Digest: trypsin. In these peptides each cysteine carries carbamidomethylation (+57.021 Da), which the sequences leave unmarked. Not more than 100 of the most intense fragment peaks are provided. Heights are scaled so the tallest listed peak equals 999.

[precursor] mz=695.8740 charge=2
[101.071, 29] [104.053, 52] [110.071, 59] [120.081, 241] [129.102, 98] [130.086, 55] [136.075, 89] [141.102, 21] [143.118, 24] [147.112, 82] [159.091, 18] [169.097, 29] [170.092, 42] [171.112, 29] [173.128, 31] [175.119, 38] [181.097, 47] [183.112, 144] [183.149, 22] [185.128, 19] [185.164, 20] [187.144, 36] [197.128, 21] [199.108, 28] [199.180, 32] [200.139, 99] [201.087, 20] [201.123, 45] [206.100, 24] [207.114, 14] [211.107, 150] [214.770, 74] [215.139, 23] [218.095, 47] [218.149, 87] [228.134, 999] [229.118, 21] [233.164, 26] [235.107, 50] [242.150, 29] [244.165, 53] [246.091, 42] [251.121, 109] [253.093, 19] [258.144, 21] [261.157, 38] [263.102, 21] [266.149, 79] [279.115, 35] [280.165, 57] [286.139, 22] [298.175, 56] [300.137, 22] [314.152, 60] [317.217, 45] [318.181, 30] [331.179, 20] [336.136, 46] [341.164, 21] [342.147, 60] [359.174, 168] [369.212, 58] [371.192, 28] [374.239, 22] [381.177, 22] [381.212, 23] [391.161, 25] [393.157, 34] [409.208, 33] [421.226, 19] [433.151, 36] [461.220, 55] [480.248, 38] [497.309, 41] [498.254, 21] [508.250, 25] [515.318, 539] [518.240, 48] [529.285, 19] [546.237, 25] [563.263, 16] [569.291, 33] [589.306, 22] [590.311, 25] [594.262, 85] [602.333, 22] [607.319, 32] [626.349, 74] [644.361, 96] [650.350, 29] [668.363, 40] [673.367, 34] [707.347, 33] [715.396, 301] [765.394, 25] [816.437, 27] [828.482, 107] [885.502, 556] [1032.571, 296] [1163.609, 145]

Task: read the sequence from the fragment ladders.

The neutral mass is 1389.733 Da for the 2+ precursor at m/z 695.8740.

y series read C-terminus first; origin at water plus a proton (19.018):
y1 147.112: +128.094 = K
y2 218.149: +71.037 = A
y3 317.217: +99.068 = V
y5 515.318: +198.101 = a gap consistent with P + T
y6 644.361: +129.043 = E
y7 715.396: +71.035 = A
y8 828.482: +113.086 = L/I
y9 885.502: +57.020 = G
y10 1032.571: +147.069 = F
y11 1163.609: +131.038 = M
Step from the last y ion to MH+: 227.13 = a gap consistent with A + R, or L/I + N, or Q + V

In the b series, reading runs from the N-terminus and begins at a proton (1.007):
b2 228.134: +227.127 = a gap consistent with A + R, or L/I + N, or Q + V
b3 359.174: +131.040 = M
b5 563.263: +204.089 = a gap consistent with F + G

The steps fix (227.127 Da)MFGLAE(198.101 Da)VAK, where a mass stands for residues that they leave open. L is written for L/I.

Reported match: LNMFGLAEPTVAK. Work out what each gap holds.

Gap 227.127 -> LN (227.127)
Gap 198.101 -> PT (198.100)
Its calculated mass is 1389.733 Da, and the precursor gives 1389.733.

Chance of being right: 99%
Fragment assignments: y1 at 147.112 | y2 at 218.149 | y3 at 317.217 | y5 at 515.318 | y6 at 644.361 | y7 at 715.396 | y8 at 828.482 | y9 at 885.502 | y10 at 1032.571 | y11 at 1163.609 | b2 at 228.134 | b3 at 359.174 | b5 at 563.263 | y1-H2O at 129.102 | y1-NH3 at 130.086 | y2-NH3 at 201.123 | y5-H2O at 497.309 | y6-H2O at 626.349 | b2-NH3 at 211.107 | b3-H2O at 341.164 | b3-NH3 at 342.147 | b5-NH3 at 546.237 | a2 at 200.139 | a3 at 331.179 | int(GL-CO) at 143.118 | int(GL) at 171.112 | int(PT-H2O) at 181.097 | int(LA) at 185.128 | int(PT) at 199.108 | int(AE) at 201.087 | int(NM-CO) at 218.095 | int(GLA) at 242.150 | int(NM) at 246.091 | int(MF-CO) at 251.121 | int(MF) at 279.115 | int(PTV-H2O) at 280.165 | int(PTV) at 298.175 | int(FGL) at 318.181 | int(MFG) at 336.136 | int(PTVA) at 369.212 | int(GLAE) at 371.192 | int(NMF) at 393.157 | imm M at 104.053 | imm F at 120.081